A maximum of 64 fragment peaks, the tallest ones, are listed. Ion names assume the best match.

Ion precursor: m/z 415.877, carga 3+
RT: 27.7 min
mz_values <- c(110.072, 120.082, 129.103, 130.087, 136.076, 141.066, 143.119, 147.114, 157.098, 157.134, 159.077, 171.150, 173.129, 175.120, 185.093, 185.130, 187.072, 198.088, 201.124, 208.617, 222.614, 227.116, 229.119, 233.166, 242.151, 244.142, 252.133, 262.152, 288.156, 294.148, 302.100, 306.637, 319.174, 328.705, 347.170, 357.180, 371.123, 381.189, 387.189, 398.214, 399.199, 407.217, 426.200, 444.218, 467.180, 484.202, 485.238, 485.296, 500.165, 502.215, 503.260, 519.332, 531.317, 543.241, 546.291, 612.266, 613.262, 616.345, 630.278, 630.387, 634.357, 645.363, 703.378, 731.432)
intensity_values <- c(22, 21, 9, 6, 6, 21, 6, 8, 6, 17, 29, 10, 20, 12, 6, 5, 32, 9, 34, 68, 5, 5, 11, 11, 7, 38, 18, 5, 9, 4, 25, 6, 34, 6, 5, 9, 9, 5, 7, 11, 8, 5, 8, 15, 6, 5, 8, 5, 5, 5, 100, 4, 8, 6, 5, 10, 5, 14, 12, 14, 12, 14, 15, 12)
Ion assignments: [(175.120, "y1"), (262.152, "y2"), (319.174, "y3"), (208.617, "y4^2"), (503.260, "y5"), (252.133, "y5^2"), (616.345, "y6"), (703.378, "y7"), (187.072, "b2"), (302.100, "b3"), (543.241, "b5"), (630.278, "b6"), (244.142, "y2-H2O"), (398.214, "y4-H2O"), (399.199, "y4-NH3"), (407.217, "y8-H2O^2"), (612.266, "b6-H2O"), (159.077, "a2"), (157.098, "int SP-CO"), (173.129, "int SI-CO"), (185.093, "int SP"), (201.124, "int SI"), (229.119, "int DL"), (242.151, "int LQ"), (288.156, "int SIS"), (357.180, "int DLQ")]
Peptide candidates:
1) GEDLQSISPGSR (0.99)
Modified residues: none
Molecular formula: C50H84N16O21
Calculated mass: 1244.5997 Da
Bond coverage: 9 of 11
Source protein: TNF receptor-associated factor 1 (TRAF1, Q13077)
Measured neutral mass: 1244.609 Da
Order not shown by the fragments: G1-E2, L4-Q5

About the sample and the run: The origin of the sample is Homo sapiens. The protease here was trypsin. The data were collected using HCD fragmentation.